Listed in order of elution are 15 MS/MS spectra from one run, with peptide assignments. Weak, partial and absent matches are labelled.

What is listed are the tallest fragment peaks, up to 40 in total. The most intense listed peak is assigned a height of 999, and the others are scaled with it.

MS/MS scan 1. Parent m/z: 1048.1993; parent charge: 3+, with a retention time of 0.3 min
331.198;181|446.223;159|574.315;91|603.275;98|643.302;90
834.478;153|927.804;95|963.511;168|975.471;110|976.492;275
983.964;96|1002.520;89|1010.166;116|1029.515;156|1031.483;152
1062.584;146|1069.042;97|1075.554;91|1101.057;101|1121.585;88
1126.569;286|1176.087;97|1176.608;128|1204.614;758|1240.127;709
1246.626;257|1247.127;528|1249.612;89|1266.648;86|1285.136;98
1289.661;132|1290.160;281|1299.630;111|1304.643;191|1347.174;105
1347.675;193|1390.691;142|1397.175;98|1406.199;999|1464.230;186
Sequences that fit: {"ITFSDVAGVDEAKEEVFEIVEFLKDPSK isolated at M+1": "firm"}
Cleavages seen: 17 of 27
Peak annotations:
331.198;181 <y3>|446.223;159 <y4>|574.315;91 <y5>|603.275;98 <?>|643.302;90 <?>
834.478;153 <y7>|927.804;95 <?>|963.511;168 <y8>|975.471;110 <?>|976.492;275 <y26+++>
983.964;96 <b18++>|1002.520;89 <?>|1010.166;116 <y27+++>|1029.515;156 <?>|1031.483;152 <?>
1062.584;146 <y9>|1069.042;97 <y18++>|1075.554;91 <?>|1101.057;101 <?>|1121.585;88 <?>
1126.569;286 <y19++>|1176.087;97 <y20++>|1176.608;128 <?>|1204.614;758 <y21++>|1240.127;709 <y22++>
1246.626;257 <?>|1247.127;528 <?>|1249.612;89 <?>|1266.648;86 <?>|1285.136;98 <?>
1289.661;132 <y23++>|1290.160;281 <y23++ 13C>|1299.630;111 <?>|1304.643;191 <?>|1347.174;105 <y24++>
1347.675;193 <y24++ 13C>|1390.691;142 <y25++>|1397.175;98 <b25-H2O++>|1406.199;999 <b25++>|1464.230;186 <y26++>

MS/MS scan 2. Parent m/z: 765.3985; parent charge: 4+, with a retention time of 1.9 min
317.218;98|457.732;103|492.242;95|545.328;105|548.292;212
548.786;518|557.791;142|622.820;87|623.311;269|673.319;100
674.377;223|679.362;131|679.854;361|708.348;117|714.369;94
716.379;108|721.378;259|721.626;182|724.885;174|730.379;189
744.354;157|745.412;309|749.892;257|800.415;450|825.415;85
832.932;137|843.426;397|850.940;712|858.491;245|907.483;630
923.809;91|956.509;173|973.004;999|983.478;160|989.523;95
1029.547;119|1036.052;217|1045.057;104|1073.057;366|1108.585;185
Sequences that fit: {"SALQ(deam)NAASVASLMLTTEVMIADIPEKEPK": "tentative", "SALQN(deam)AASVASLMLTTEVMIADIPEKEPK": "speculative"}
Peak annotations (best match):
317.218;98 <?>|457.732;103 <?>|492.242;95 <?>|545.328;105 <?>|548.292;212 <?>
548.786;518 <?>|557.791;142 <?>|622.820;87 <?>|623.311;269 <?>|673.319;100 <?>
674.377;223 <?>|679.362;131 <?>|679.854;361 <?>|708.348;117 <?>|714.369;94 <?>
716.379;108 <?>|721.378;259 <?>|721.626;182 <?>|724.885;174 <?>|730.379;189 <?>
744.354;157 <b8>|745.412;309 <?>|749.892;257 <y13++>|800.415;450 <y14++>|825.415;85 <b9-H2O>
832.932;137 <?>|843.426;397 <b9>|850.940;712 <y15++>|858.491;245 <?>|907.483;630 <y16++>
923.809;91 <?>|956.509;173 <?>|973.004;999 <y17++>|983.478;160 <b11-H2O>|989.523;95 <?>
1029.547;119 <y18++>|1036.052;217 <?>|1045.057;104 <?>|1073.057;366 <y19++>|1108.585;185 <y20++>

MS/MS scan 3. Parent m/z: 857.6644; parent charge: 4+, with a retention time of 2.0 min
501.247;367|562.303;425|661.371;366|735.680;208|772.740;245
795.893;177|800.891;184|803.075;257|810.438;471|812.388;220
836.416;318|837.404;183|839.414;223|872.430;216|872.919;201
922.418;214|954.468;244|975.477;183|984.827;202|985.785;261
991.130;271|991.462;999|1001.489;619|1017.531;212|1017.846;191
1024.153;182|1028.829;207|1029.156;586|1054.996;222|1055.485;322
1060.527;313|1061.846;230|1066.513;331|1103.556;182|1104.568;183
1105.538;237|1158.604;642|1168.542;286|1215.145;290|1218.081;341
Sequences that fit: {"IDILSFRENTEDSYAAIEHMVSNEVAQCLK isolated at M+2": "good"}
Cleavages seen: 10 of 29
Peak annotations:
501.247;367 <?>|562.303;425 <y5>|661.371;366 <y6>|735.680;208 <b19+++>|772.740;245 <?>
795.893;177 <?>|800.891;184 <y14++>|803.075;257 <?>|810.438;471 <?>|812.388;220 <b21+++>
836.416;318 <y15++>|837.404;183 <?>|839.414;223 <?>|872.430;216 <?>|872.919;201 <?>
922.418;214 <b24+++>|954.468;244 <?>|975.477;183 <?>|984.827;202 <?>|985.785;261 <?>
991.130;271 <y26+++>|991.462;999 <y26+++ 13C>|1001.489;619 <?>|1017.531;212 <?>|1017.846;191 <?>
1024.153;182 <?>|1028.829;207 <y27+++>|1029.156;586 <y27+++ 13C>|1054.996;222 <?>|1055.485;322 <?>
1060.527;313 <?>|1061.846;230 <?>|1066.513;331 <y28+++>|1103.556;182 <?>|1104.568;183 <?>
1105.538;237 <?>|1158.604;642 <?>|1168.542;286 <b20++>|1215.145;290 <?>|1218.081;341 <b21++>

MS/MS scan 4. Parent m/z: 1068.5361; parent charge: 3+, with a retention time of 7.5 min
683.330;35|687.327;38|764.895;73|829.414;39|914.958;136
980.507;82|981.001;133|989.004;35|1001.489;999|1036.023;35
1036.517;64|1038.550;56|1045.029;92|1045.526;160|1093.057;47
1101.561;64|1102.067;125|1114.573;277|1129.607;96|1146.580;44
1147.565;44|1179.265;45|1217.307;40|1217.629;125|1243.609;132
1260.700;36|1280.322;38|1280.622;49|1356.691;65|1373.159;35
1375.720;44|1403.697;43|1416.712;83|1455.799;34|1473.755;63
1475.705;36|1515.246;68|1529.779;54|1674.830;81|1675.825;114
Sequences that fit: {"SNLDSGIFQ(deam)ALQEASITALELPDSDLDALR": "speculative", "SNLDSGIFQALQ(deam)EASITALELPDSDLDALR": "speculative", "SNLDSGIFQALQEASITALELPDSDLDALR isolated at M+1": "speculative", "SN(deam)LDSGIFQALQEASITALELPDSDLDALR": "speculative"}
Peak annotations (best match):
683.330;35 <?>|687.327;38 <b7>|764.895;73 <y14++>|829.414;39 <?>|914.958;136 <?>
980.507;82 <?>|981.001;133 <?>|989.004;35 <?>|1001.489;999 <y9>|1036.023;35 <?>
1036.517;64 <?>|1038.550;56 <?>|1045.029;92 <?>|1045.526;160 <?>|1093.057;47 <?>
1101.561;64 <?>|1102.067;125 <?>|1114.573;277 <y10>|1129.607;96 <?>|1146.580;44 <?>
1147.565;44 <b11>|1179.265;45 <?>|1217.307;40 <?>|1217.629;125 <?>|1243.609;132 <y11>
1260.700;36 <?>|1280.322;38 <?>|1280.622;49 <?>|1356.691;65 <y12>|1373.159;35 <?>
1375.720;44 <?>|1403.697;43 <?>|1416.712;83 <?>|1455.799;34 <?>|1473.755;63 <?>
1475.705;36 <b14>|1515.246;68 <?>|1529.779;54 <?>|1674.830;81 <?>|1675.825;114 <b16>

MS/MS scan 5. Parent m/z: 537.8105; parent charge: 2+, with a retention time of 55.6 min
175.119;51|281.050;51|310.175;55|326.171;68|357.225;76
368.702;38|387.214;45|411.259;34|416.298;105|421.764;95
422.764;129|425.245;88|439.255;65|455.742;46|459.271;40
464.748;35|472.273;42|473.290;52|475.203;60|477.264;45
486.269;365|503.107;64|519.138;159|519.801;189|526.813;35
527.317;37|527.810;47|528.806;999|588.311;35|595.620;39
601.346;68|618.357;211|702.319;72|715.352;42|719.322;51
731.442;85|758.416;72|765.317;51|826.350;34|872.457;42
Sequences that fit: {"Q(deam)TLLSDIKR": "firm"}
Error: -1.5 ppm; Cleavages seen: 6 of 8
Peak annotations:
175.119;51 <y1>|281.050;51 <?>|310.175;55 <?>|326.171;68 <b3-H2O>|357.225;76 <?>
368.702;38 <?>|387.214;45 <?>|411.259;34 <?>|416.298;105 <y3>|421.764;95 <?>
422.764;129 <y7++>|425.245;88 <?>|439.255;65 <b4-H2O>|455.742;46 <?>|459.271;40 <?>
464.748;35 <?>|472.273;42 <?>|473.290;52 <y8++>|475.203;60 <?>|477.264;45 <?>
486.269;365 <?>|503.107;64 <?>|519.138;159 <?>|519.801;189 <?>|526.813;35 <?>
527.317;37 <?>|527.810;47 <?>|528.806;999 <p-H2O++>|588.311;35 <?>|595.620;39 <?>
601.346;68 <?>|618.357;211 <y5>|702.319;72 <?>|715.352;42 <?>|719.322;51 <?>
731.442;85 <y6>|758.416;72 <?>|765.317;51 <?>|826.350;34 <?>|872.457;42 <?>

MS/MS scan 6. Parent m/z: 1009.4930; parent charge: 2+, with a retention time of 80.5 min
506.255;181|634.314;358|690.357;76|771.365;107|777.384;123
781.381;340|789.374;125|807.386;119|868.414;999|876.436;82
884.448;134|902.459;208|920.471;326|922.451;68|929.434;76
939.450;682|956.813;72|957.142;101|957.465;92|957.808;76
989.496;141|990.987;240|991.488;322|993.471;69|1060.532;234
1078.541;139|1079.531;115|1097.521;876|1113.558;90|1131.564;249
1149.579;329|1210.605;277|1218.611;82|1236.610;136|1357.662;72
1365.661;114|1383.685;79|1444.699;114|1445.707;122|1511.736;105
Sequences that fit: {"AALSTESFISAASFQETTR isolated at M+1": "firm"}
Cleavages seen: 9 of 18
Peak annotations:
506.255;181 <y4>|634.314;358 <y5>|690.357;76 <?>|771.365;107 <?>|777.384;123 <?>
781.381;340 <y6>|789.374;125 <b8-H2O>|807.386;119 <b8>|868.414;999 <y7>|876.436;82 <?>
884.448;134 <?>|902.459;208 <b9-H2O>|920.471;326 <b9>|922.451;68 <?>|929.434;76 <?>
939.450;682 <y8>|956.813;72 <?>|957.142;101 <?>|957.465;92 <?>|957.808;76 <?>
989.496;141 <b10-H2O>|990.987;240 <?>|991.488;322 <?>|993.471;69 <?>|1060.532;234 <b11-H2O>
1078.541;139 <b11>|1079.531;115 <?>|1097.521;876 <y10>|1113.558;90 <?>|1131.564;249 <b12-H2O>
1149.579;329 <b12>|1210.605;277 <y11>|1218.611;82 <?>|1236.610;136 <b13>|1357.662;72 <y12>
1365.661;114 <b14-H2O>|1383.685;79 <b14>|1444.699;114 <y13>|1445.707;122 <y13 13C>|1511.736;105 <b15>

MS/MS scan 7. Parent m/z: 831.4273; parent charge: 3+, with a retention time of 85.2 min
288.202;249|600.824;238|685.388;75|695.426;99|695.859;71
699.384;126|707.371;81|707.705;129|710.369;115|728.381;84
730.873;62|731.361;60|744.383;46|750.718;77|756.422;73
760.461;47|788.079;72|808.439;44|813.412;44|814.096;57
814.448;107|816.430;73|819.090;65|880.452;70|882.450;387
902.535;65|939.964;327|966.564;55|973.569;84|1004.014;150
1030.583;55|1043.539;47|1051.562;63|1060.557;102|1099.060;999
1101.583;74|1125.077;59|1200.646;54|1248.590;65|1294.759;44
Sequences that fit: {"EIELKDPYENMGAQLVKEVASK isolated at M+1": "good"}
Cleavages seen: 7 of 21
Peak annotations:
288.202;249 <?>|600.824;238 <?>|685.388;75 <?>|695.426;99 <?>|695.859;71 <?>
699.384;126 <?>|707.371;81 <y19+++>|707.705;129 <y19+++ 13C>|710.369;115 <b6-H2O>|728.381;84 <b6>
730.873;62 <?>|731.361;60 <?>|744.383;46 <?>|750.718;77 <?>|756.422;73 <?>
760.461;47 <y7>|788.079;72 <y21+++>|808.439;44 <?>|813.412;44 <?>|814.096;57 <?>
814.448;107 <?>|816.430;73 <?>|819.090;65 <?>|880.452;70 <?>|882.450;387 <y16++>
902.535;65 <?>|939.964;327 <y17++>|966.564;55 <?>|973.569;84 <?>|1004.014;150 <y18++>
1030.583;55 <?>|1043.539;47 <?>|1051.562;63 <y19-H2O++>|1060.557;102 <y19++>|1099.060;999 <?>
1101.583;74 <?>|1125.077;59 <y20++>|1200.646;54 <?>|1248.590;65 <?>|1294.759;44 <?>

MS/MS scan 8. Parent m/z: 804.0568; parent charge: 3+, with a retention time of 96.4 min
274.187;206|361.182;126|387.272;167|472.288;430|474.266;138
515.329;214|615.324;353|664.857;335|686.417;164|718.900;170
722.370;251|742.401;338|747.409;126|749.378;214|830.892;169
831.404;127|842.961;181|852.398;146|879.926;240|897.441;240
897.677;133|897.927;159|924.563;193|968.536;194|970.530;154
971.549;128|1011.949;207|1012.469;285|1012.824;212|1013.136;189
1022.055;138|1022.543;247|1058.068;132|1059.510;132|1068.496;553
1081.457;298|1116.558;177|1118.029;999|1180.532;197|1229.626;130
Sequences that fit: {"KYPEIEAGDIIVDNCCMQLVR isolated at M+1": "firm"}
Cleavages seen: 11 of 20
Peak annotations:
274.187;206 <y2>|361.182;126 <?>|387.272;167 <y3>|472.288;430 <?>|474.266;138 <?>
515.329;214 <y4>|615.324;353 <b11++>|664.857;335 <b12++>|686.417;164 <?>|718.900;170 <?>
722.370;251 <b13++>|742.401;338 <?>|747.409;126 <?>|749.378;214 <y6>|830.892;169 <b15++>
831.404;127 <?>|842.961;181 <?>|852.398;146 <y7>|879.926;240 <?>|897.441;240 <?>
897.677;133 <?>|897.927;159 <?>|924.563;193 <?>|968.536;194 <?>|970.530;154 <?>
971.549;128 <?>|1011.949;207 <b18++>|1012.469;285 <?>|1012.824;212 <?>|1013.136;189 <?>
1022.055;138 <?>|1022.543;247 <?>|1058.068;132 <?>|1059.510;132 <y19++>|1068.496;553 <b19++>
1081.457;298 <y9>|1116.558;177 <b10>|1118.029;999 <b20++>|1180.532;197 <y10>|1229.626;130 <b11>

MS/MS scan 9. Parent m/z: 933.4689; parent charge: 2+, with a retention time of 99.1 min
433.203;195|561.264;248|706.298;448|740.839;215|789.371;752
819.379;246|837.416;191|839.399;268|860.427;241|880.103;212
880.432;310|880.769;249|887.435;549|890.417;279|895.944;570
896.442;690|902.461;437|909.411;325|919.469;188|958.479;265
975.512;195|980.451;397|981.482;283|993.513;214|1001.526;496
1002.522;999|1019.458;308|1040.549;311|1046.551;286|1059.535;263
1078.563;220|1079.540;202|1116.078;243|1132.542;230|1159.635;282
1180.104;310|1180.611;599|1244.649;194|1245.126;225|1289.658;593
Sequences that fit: {"NTYQILLEALDESEAR isolated at M+1": "fair"}
Peak annotations:
433.203;195 <?>|561.264;248 <?>|706.298;448 <y6>|740.839;215 <?>|789.371;752 <?>
819.379;246 <y7>|837.416;191 <?>|839.399;268 <?>|860.427;241 <?>|880.103;212 <?>
880.432;310 <?>|880.769;249 <?>|887.435;549 <?>|890.417;279 <y8>|895.944;570 <?>
896.442;690 <?>|902.461;437 <?>|909.411;325 <?>|919.469;188 <?>|958.479;265 <b8-NH3>
975.512;195 <b8>|980.451;397 <?>|981.482;283 <?>|993.513;214 <?>|1001.526;496 <?>
1002.522;999 <?>|1019.458;308 <y9>|1040.549;311 <?>|1046.551;286 <b9>|1059.535;263 <?>
1078.563;220 <?>|1079.540;202 <?>|1116.078;243 <?>|1132.542;230 <y10>|1159.635;282 <b10>
1180.104;310 <?>|1180.611;599 <?>|1244.649;194 <?>|1245.126;225 <?>|1289.658;593 <?>

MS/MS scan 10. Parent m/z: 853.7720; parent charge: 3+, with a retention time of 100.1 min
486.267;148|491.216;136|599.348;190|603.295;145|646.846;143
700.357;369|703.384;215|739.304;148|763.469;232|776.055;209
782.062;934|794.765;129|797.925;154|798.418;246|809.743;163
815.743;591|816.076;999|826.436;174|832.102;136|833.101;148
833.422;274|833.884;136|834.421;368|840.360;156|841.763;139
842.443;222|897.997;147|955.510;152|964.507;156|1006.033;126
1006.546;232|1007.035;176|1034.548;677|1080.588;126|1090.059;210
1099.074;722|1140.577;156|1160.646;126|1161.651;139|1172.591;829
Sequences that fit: {"ITM(ox)EGTDYLILREEDILGVFSK isolated at M+1": "good"}
Cleavages seen: 10 of 21
Peak annotations:
486.267;148 <?>|491.216;136 <b4>|599.348;190 <?>|603.295;145 <?>|646.846;143 <y11++>
700.357;369 <?>|703.384;215 <y12++>|739.304;148 <?>|763.469;232 <y7>|776.055;209 <?>
782.062;934 <y20+++>|794.765;129 <?>|797.925;154 <?>|798.418;246 <?>|809.743;163 <?>
815.743;591 <y21+++>|816.076;999 <y21+++ 13C>|826.436;174 <?>|832.102;136 <p-CH4SO+++>|833.101;148 <?>
833.422;274 <?>|833.884;136 <?>|834.421;368 <?>|840.360;156 <?>|841.763;139 <?>
842.443;222 <?>|897.997;147 <y15++>|955.510;152 <y16++>|964.507;156 <?>|1006.033;126 <y17++>
1006.546;232 <?>|1007.035;176 <?>|1034.548;677 <y18++>|1080.588;126 <?>|1090.059;210 <y19-H2O++>
1099.074;722 <y19++>|1140.577;156 <?>|1160.646;126 <?>|1161.651;139 <?>|1172.591;829 <y20++>

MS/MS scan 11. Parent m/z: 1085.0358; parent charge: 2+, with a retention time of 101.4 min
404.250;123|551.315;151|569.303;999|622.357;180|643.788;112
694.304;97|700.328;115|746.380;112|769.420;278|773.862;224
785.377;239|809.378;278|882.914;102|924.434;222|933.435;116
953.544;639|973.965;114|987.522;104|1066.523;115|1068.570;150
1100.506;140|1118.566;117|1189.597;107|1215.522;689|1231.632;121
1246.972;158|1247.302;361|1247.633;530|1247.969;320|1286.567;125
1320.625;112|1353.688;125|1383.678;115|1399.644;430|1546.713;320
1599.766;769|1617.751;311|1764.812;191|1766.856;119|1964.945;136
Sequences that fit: {"RVPTDSEWEDALFAFTVGK isolated at M+1": "firm"}
Cleavages seen: 11 of 18
Peak annotations:
404.250;123 <y4>|551.315;151 <y5>|569.303;999 <b5>|622.357;180 <y6>|643.788;112 <b11++>
694.304;97 <?>|700.328;115 <b12++>|746.380;112 <?>|769.420;278 <y7>|773.862;224 <b13++>
785.377;239 <b7>|809.378;278 <b14++>|882.914;102 <b15++>|924.434;222 <b16-H2O++>|933.435;116 <b16++>
953.544;639 <y9>|973.965;114 <b17-H2O++>|987.522;104 <?>|1066.523;115 <?>|1068.570;150 <y10>
1100.506;140 <b9>|1118.566;117 <?>|1189.597;107 <?>|1215.522;689 <b10>|1231.632;121 <?>
1246.972;158 <?>|1247.302;361 <?>|1247.633;530 <?>|1247.969;320 <?>|1286.567;125 <b11>
1320.625;112 <?>|1353.688;125 <?>|1383.678;115 <y12>|1399.644;430 <b12>|1546.713;320 <b13>
1599.766;769 <y14>|1617.751;311 <b14>|1764.812;191 <b15>|1766.856;119 <?>|1964.945;136 <b17>

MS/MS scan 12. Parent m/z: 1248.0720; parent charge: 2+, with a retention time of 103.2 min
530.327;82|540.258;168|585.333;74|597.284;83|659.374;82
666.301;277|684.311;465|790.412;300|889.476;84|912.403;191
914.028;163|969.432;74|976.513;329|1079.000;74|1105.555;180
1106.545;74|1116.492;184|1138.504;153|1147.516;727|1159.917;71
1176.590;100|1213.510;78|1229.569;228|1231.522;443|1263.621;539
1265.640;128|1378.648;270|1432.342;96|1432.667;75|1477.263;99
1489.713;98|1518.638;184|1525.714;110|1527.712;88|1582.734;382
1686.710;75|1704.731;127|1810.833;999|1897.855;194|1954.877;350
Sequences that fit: {"ISHAMGSPMGFDSAESVMQ(deam)EILR isolated at M+1": "good"}
Cleavages seen: 15 of 22
Peak annotations:
530.327;82 <y4>|540.258;168 <b5>|585.333;74 <?>|597.284;83 <b6>|659.374;82 <y5>
666.301;277 <b7-H2O>|684.311;465 <b7>|790.412;300 <y6>|889.476;84 <y7>|912.403;191 <b9>
914.028;163 <?>|969.432;74 <b10>|976.513;329 <y8>|1079.000;74 <?>|1105.555;180 <y9>
1106.545;74 <?>|1116.492;184 <b11>|1138.504;153 <y21-H2O++>|1147.516;727 <y21++>|1159.917;71 <?>
1176.590;100 <y10>|1213.510;78 <b12-H2O>|1229.569;228 <?>|1231.522;443 <b12>|1263.621;539 <y11>
1265.640;128 <?>|1378.648;270 <y12>|1432.342;96 <?>|1432.667;75 <?>|1477.263;99 <?>
1489.713;98 <?>|1518.638;184 <b15>|1525.714;110 <y13>|1527.712;88 <?>|1582.734;382 <y14>
1686.710;75 <b17-H2O>|1704.731;127 <b17>|1810.833;999 <y16>|1897.855;194 <y17>|1954.877;350 <y18>

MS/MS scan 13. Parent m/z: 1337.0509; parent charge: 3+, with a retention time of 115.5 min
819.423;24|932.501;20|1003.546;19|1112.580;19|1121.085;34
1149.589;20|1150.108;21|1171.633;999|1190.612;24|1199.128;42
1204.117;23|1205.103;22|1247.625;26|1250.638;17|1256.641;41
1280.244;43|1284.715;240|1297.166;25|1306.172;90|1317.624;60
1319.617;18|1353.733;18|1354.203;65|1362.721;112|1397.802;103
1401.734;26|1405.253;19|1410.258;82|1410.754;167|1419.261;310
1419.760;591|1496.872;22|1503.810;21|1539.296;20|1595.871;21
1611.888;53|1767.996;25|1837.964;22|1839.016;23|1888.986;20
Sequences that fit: {"TGTVQGLEGTKNITNEELLELGVDVLIPAAIENQITSK isolated at M+1": "good"}
Cleavages seen: 10 of 37
Peak annotations:
819.423;24 <y7>|932.501;20 <y8>|1003.546;19 <y9>|1112.580;19 <b21-NH3++>|1121.085;34 <b21++>
1149.589;20 <b22++>|1150.108;21 <?>|1171.633;999 <y11>|1190.612;24 <b23-NH3++>|1199.128;42 <b23++>
1204.117;23 <?>|1205.103;22 <?>|1247.625;26 <b24-H2O++>|1250.638;17 <?>|1256.641;41 <b24++>
1280.244;43 <?>|1284.715;240 <y12>|1297.166;25 <b25-H2O++>|1306.172;90 <b25++>|1317.624;60 <?>
1319.617;18 <?>|1353.733;18 <?>|1354.203;65 <b26-NH3++>|1362.721;112 <b26++>|1397.802;103 <y13>
1401.734;26 <?>|1405.253;19 <?>|1410.258;82 <b27-H2O++>|1410.754;167 <b27-NH3++>|1419.261;310 <b27++>
1419.760;591 <b27++ 13C>|1496.872;22 <y14>|1503.810;21 <?>|1539.296;20 <?>|1595.871;21 <?>
1611.888;53 <y15>|1767.996;25 <y17>|1837.964;22 <?>|1839.016;23 <?>|1888.986;20 <?>

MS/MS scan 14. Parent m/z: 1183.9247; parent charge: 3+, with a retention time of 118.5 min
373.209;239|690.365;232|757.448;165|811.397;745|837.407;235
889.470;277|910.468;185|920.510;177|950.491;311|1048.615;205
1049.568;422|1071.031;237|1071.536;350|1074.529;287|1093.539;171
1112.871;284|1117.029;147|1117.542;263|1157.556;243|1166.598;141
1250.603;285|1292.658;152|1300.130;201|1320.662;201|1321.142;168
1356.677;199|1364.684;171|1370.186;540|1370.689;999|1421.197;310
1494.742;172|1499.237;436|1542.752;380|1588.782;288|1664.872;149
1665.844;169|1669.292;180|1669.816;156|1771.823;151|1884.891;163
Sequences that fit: {"VIDHSGVEIVWEYEDIGLDCLDKYGTLLPEK isolated at M+1": "firm"}
Cleavages seen: 18 of 30
Peak annotations:
373.209;239 <y3>|690.365;232 <y12++>|757.448;165 <y7>|811.397;745 <?>|837.407;235 <b8>
889.470;277 <y16++>|910.468;185 <?>|920.510;177 <y8>|950.491;311 <b9>|1048.615;205 <y9>
1049.568;422 <b10>|1071.031;237 <?>|1071.536;350 <?>|1074.529;287 <y28+++>|1093.539;171 <?>
1112.871;284 <y29+++>|1117.029;147 <?>|1117.542;263 <?>|1157.556;243 <y20++>|1166.598;141 <?>
1250.603;285 <y21++>|1292.658;152 <?>|1300.130;201 <y22++>|1320.662;201 <?>|1321.142;168 <?>
1356.677;199 <y23++>|1364.684;171 <b12>|1370.186;540 <?>|1370.689;999 <?>|1421.197;310 <y24++>
1494.742;172 <y13>|1499.237;436 <y26++>|1542.752;380 <y27++>|1588.782;288 <b28++>|1664.872;149 <y15>
1665.844;169 <?>|1669.292;180 <?>|1669.816;156 <?>|1771.823;151 <b15>|1884.891;163 <b16>

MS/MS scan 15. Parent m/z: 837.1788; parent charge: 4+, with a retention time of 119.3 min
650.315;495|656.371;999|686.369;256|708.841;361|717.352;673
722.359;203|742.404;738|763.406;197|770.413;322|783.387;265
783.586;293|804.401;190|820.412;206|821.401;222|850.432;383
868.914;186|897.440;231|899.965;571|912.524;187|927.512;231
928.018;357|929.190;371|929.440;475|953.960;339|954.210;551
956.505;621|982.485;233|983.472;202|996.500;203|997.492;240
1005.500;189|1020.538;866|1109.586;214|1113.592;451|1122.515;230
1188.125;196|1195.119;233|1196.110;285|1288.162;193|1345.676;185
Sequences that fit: {"IPEDLWLEIVQGYEILGKEYGENPDVAVR isolated at M+1": "good"}
Cleavages seen: 7 of 28
Peak annotations:
650.315;495 <?>|656.371;999 <y6>|686.369;256 <?>|708.841;361 <y13-NH3++>|717.352;673 <y13++>
722.359;203 <?>|742.404;738 <?>|763.406;197 <?>|770.413;322 <y7>|783.387;265 <?>
783.586;293 <?>|804.401;190 <?>|820.412;206 <?>|821.401;222 <?>|850.432;383 <?>
868.914;186 <?>|897.440;231 <?>|899.965;571 <?>|912.524;187 <?>|927.512;231 <?>
928.018;357 <?>|929.190;371 <?>|929.440;475 <?>|953.960;339 <?>|954.210;551 <?>
956.505;621 <?>|982.485;233 <?>|983.472;202 <?>|996.500;203 <b8>|997.492;240 <?>
1005.500;189 <?>|1020.538;866 <?>|1109.586;214 <b9>|1113.592;451 <b19++>|1122.515;230 <?>
1188.125;196 <?>|1195.119;233 <b20++>|1196.110;285 <?>|1288.162;193 <?>|1345.676;185 <?>

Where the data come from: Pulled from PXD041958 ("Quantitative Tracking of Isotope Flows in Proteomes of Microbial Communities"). The study develops a proteomic stable isotope probing method that identifies and quantifies 15N incorporation into thousands of proteins from microbial community samples. It was validated with acid mine drainage biofilm standards of known 15N enrichment and then used to follow 15N flow from established into regrowing biofilms over time. These runs are repeat injections of one dynamic SIP sample at the first time point. Experimental condition: organism: acid mine drainage microbial community; material: biofilm; time: time point 0; setting: laboratory bioreactor, 40 °C, aerobic. The peptides come from proteins digested with trypsin. These are CID spectra acquired on LTQ Orbitrap Velos.